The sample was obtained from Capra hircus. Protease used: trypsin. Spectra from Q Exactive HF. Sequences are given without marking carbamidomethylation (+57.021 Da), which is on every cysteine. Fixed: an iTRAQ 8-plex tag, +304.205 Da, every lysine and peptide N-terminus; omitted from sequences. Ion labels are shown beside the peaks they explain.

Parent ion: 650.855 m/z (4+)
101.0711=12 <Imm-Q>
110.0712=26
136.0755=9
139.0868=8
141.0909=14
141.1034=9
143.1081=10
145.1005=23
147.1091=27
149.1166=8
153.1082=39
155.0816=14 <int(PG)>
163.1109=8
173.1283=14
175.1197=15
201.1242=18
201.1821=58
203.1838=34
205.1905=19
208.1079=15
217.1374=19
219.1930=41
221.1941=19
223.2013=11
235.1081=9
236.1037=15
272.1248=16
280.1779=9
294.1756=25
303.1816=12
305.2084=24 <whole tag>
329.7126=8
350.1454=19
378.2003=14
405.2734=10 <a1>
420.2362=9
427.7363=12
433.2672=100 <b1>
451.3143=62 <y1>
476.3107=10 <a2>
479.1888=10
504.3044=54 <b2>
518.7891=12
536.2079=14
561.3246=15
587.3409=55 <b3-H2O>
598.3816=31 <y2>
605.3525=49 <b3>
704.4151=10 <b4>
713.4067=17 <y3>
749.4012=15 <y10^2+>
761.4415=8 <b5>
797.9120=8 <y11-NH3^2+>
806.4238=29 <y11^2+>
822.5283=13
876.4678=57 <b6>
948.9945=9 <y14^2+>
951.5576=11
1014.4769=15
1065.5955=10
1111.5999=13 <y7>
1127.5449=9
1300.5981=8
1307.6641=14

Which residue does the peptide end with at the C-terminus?
K, lysine.

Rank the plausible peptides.
QATVGDINTERPGMLDFK (prob. 0.99)

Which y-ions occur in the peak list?
y1, y2, y3, y7, y10, y11 and y14.